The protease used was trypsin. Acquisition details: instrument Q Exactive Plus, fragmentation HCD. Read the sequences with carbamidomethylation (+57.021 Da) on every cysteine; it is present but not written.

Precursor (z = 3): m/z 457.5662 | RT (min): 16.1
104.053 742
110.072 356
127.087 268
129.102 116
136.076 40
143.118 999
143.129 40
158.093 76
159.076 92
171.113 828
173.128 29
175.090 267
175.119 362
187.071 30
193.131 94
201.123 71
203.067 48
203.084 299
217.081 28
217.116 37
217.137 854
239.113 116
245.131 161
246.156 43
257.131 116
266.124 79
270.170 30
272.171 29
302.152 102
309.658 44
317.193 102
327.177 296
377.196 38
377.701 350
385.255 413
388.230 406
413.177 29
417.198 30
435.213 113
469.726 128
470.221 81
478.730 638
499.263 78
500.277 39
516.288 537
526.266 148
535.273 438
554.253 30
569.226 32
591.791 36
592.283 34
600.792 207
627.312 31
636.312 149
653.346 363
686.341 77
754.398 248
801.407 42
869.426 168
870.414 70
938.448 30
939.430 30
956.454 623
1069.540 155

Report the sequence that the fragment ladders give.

With a charge of 3+, the precursor at m/z 457.5662 amounts to 1369.677 Da as a neutral molecule.

The y ladder begins at 19.018 (water plus a proton) and is read from the C-terminus:
y1 175.119: +156.101 = R
y2 246.156: +71.037 = A
y3 317.193: +71.037 = A
y4 388.230: +71.037 = A
y5 516.288: +128.058 = Q
y6 653.346: +137.058 = H
y7 754.398: +101.052 = T
y8 869.426: +115.028 = D
y9 956.454: +87.028 = S
y10 1069.540: +113.086 = L/I
Mass difference, last y ion to MH+: 301.14 = an unresolved gap

Stepping through the b ions from the N-terminus, beginning from a proton (1.007):
b2 171.113: +170.106 = maybe A + V, or G + L/I; order not shown
b3 302.152: +131.039 = M

That gives (170.106 Da)MLSDTHQAAAR; these steps do not settle the rest. Any L could be I.

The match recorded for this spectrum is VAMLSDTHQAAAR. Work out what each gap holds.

VA weighs 170.106, for the gap of 170.106.
Peptide mass: 1369.677 Da (calculated).

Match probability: 0.99
Identified fragments: 175.119 (y1 +R), 246.156 (y2 +A), 317.193 (y3 +A), 388.230 (y4 +A), 516.288 (y5 +Q), 653.346 (y6 +H), 327.177 (y6 2+), 754.398 (y7 +T), 377.701 (y7 2+), 869.426 (y8 +D), 435.213 (y8 2+), 956.454 (y9 +S), 478.730 (y9 2+), 1069.540 (y10 +L), 535.273 (y10 2+), 600.792 (y11 2+ +M), 636.312 (y12 2+ +A), 171.113 (b2 +VA), 302.152 (b3 +M), 158.093 (y1-NH3), 499.263 (y5-NH3), 938.448 (y9-H2O), 939.430 (y9-NH3), 469.726 (y9-H2O 2+), 470.221 (y9-NH3 2+), 526.266 (y10-H2O 2+), 591.791 (y11-H2O 2+), 592.283 (y11-NH3 2+), 627.312 (y12-H2O 2+), 143.118 (a2), 173.128 (int. LS-CO), 175.090 (int. AM-CO), 201.123 (int. LS), 203.067 (int. SD), 203.084 (int. AM), 217.081 (int. DT), 217.137 (int. ML-CO), 239.113 (int. TH), 245.131 (int. ML), 266.124 (int. HQ), 417.198 (int. LSDT), 104.053 (Imm-M), 110.072 (Imm-H)